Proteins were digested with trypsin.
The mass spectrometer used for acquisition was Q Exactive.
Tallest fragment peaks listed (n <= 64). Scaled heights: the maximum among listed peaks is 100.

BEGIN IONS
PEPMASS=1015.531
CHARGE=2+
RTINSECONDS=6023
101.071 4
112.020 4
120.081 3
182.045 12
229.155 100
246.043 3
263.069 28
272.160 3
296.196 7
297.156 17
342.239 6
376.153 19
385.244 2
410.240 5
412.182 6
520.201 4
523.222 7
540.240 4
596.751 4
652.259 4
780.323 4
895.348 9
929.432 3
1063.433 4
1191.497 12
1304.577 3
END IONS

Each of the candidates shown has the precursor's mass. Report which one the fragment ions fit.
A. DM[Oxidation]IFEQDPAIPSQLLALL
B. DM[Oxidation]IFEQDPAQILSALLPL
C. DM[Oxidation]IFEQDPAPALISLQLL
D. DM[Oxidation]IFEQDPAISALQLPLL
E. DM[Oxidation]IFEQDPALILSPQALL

Option B: DM[Oxidation]IFEQDPAQILSALLPL. Ion types: b and y; matched: 7 for A, 11 for B, 7 for C, 8 for D and 7 for E.

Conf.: 99%
Assigned peaks: 101.071 imm(Q); 120.081 imm(F); 229.155 y2; 263.069 b2; 272.160 internal LSA; 297.156 internal PAQ; 342.239 y3; 376.153 b3; 385.244 internal ILSA; 410.240 internal PAQI; 412.182 internal QDPA; 520.201 internal FEQD; 523.222 b4; 652.259 b5; 780.323 b6; 895.348 b7; 1063.433 b9; 1191.497 b10; 1304.577 b11